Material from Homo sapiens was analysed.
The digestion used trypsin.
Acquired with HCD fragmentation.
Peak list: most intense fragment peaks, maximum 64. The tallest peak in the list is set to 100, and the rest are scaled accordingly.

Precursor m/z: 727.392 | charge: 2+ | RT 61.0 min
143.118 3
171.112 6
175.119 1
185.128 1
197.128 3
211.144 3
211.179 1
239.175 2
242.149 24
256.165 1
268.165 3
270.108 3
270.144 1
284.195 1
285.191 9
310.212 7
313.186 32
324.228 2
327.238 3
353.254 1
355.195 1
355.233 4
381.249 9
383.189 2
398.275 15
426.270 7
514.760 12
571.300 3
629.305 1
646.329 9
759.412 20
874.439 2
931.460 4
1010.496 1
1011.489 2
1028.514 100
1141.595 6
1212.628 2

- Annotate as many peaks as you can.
  175.12 -> y1; 646.33 -> y5; 759.41 -> y6; 874.44 -> y7; 931.46 -> y8; 1028.51 -> y9; 514.76 -> y9++; 1141.60 -> y10; 571.30 -> y10++; 1212.63 -> y11; 171.11 -> b2; 242.15 -> b3; 313.19 -> b4; 426.27 -> b5; 629.31 -> y5-NH3; 1010.50 -> y9-H2O; 1011.49 -> y9-NH3; 143.12 -> a2; 285.19 -> a4; 398.28 -> a5; 185.13 -> int(LA); 211.14 -> int(LP); 256.17 -> int(LAA); 268.17 -> int(LPG); 270.11 -> int(PGD); 383.19 -> int(LPGD)

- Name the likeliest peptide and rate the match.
  GLAALPGDLPSWTR
Reliability: 0.99
Lower-ranked matches: none in contention

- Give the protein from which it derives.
  Leucine-rich repeats and immunoglobulin-like domains protein 1 (LRIG1, Q96JA1), residues 58 to 71.

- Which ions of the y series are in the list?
  y1, y5, y6, y7, y8, y9, y10 and y11.